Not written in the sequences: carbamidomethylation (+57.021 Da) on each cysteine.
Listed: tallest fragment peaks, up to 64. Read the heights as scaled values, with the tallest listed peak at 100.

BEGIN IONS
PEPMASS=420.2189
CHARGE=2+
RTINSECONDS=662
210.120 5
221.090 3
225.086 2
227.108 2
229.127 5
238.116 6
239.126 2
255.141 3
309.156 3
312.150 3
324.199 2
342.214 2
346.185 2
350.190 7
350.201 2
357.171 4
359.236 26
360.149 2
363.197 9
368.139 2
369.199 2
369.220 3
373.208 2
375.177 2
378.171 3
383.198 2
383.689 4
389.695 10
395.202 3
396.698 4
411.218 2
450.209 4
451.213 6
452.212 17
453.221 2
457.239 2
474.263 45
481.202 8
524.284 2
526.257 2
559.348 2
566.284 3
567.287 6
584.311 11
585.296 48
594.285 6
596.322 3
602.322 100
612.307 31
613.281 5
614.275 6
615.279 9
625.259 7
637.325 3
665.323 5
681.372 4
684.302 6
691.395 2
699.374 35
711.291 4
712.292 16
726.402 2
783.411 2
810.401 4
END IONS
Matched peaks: 210.120 (a_3) | 229.127 (y_2-NH3) | 238.116 (b_3) | 309.156 (int. T[Dehydrated]PQ) | 342.214 (y_3-NH3) | 350.190 (y_6²⁺) | 359.236 (y_3) | 383.198 (y_7-NH3²⁺) | 411.218 (precursor-H2O²⁺) | 457.239 (y_4-NH3) | 474.263 (y_4) | 481.202 (b_5) | 584.311 (y_5-H2O) | 585.296 (y_5-NH3) | 594.285 (b_6) | 602.322 (y_5) | 637.325 (a_7) | 665.323 (b_7) | 681.372 (y_6-H2O) | 699.374 (y_6)
Likeliest peptide: GT[Dehydrated]PQDLAR, 90%
Chemical formula: C35H58N12O12; Calculated monoisotopic mass: 838.4297 Da; Explained intensity: 60%; Cleavages seen: 6 of 7; Source protein: Talin-1 (TLN1, Q9Y490); Precursor neutral mass: 838.423 Da; Residues the ladder does not order: G1-T2

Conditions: Sample source (organism): Homo sapiens. Proteins were cut into peptides with trypsin. MS used: autoflex.